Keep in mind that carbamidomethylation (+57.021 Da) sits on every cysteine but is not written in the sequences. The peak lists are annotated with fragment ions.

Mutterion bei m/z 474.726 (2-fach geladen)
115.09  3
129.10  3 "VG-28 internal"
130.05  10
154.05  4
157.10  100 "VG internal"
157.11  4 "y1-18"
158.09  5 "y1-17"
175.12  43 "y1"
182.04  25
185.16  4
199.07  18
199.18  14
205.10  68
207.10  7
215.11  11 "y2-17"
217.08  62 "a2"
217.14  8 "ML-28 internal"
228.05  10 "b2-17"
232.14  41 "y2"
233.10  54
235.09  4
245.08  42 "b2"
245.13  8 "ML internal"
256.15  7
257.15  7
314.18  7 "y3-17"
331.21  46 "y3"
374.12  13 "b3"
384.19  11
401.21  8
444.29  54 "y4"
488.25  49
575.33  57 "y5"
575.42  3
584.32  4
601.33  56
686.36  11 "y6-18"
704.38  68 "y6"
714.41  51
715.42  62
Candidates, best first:
1) N[+0.9840]EEMLVGR [99%]
PTMs: deamidation on N1 | Elemental formula: C38H65N11O15S | Monoisotopic mass: 947.4382 Da | Bonds covered: 6 of 7 | From protein: Splicing regulator RBM11 (RBM11, P57052) | Precursor neutral mass: 947.437 Da | Stretches of unproven order: N1-E2

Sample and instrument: The sample is from Homo sapiens. Digestion of the proteins employed trypsin. For these spectra the fragmentation method was HCD.